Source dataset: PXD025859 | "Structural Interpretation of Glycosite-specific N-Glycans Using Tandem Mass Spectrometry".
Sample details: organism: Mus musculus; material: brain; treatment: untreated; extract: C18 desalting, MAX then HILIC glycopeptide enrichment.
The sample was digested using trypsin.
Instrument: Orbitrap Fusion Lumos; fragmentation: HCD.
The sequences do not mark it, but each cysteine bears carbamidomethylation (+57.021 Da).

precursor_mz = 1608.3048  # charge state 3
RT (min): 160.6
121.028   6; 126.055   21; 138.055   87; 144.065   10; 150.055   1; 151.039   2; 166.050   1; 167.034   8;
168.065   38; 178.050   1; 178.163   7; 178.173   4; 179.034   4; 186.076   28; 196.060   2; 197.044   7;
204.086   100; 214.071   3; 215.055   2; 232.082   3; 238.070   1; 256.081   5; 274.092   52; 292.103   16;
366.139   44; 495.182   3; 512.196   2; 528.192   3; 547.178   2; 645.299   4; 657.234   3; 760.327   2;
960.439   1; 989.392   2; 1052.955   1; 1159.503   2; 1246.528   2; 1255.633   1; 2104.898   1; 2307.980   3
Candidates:
* LDWLGN[+2715.9626]CSGLNDDSYGYR isolated at M+2	0.90
PTMs: an N-glycan of composition HexNAc5Hex6Fuc1NeuAc2 on N6; Intensity explained: 82%; Cleavages seen: 5 of 17; Protein match: Sodium/potassium-transporting ATPase subunit beta-1 (Atp1b1, P14094); Taxon: Mus musculus; Order taken from the database: L1-C7, G9-L10, N11-D12, S14-R18
Fragment ions:
121.028   6 ?; 126.055   21 ?; 138.055   87 HexNAc fragment; 144.065   10 HexNAc fragment; 150.055   1 ?; 151.039   2 ?; 166.050   1 ?; 167.034   8 ?;
168.065   38 HexNAc-2H2O; 178.050   1 ?; 178.163   7 ?; 178.173   4 ?; 179.034   4 ?; 186.076   28 HexNAc-H2O; 196.060   2 ?; 197.044   7 ?;
204.086   100 HexNAc; 214.071   3 ?; 215.055   2 ?; 232.082   3 ?; 238.070   1 ?; 256.081   5 ?; 274.092   52 NeuAc-H2O; 292.103   16 NeuAc;
366.139   44 HexHexNAc; 495.182   3 ?; 512.196   2 HexHexNAcFuc; 528.192   3 Hex2HexNAc; 547.178   2 ?; 645.299   4 y5; 657.234   3 HexHexNAcNeuAc; 760.327   2 y6;
960.439   1 ?; 989.392   2 y8; 1052.955   1 Y0(2+); 1159.503   2 y10; 1246.528   2 y11; 1255.633   1 ?; 2104.898   1 Y0; 2307.980   3 Y1